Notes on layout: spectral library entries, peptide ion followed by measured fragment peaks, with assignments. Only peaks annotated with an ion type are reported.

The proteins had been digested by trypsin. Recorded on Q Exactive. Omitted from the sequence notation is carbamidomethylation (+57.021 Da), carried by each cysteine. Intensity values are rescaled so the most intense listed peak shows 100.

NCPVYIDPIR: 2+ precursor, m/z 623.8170
[
(112.087,9) "imm R-NH3"
(136.076,100) "imm Y"
(158.093,4) "y1-NH3"
(175.119,51) "y1"
(275.081,5) "b2"
(385.256,24) "y3"
(776.430,15) "y6"
(875.499,4) "y7"
(972.552,30) "y8"
(1054.496,11) "b9-H2O"
]
Conf.: firm, 99%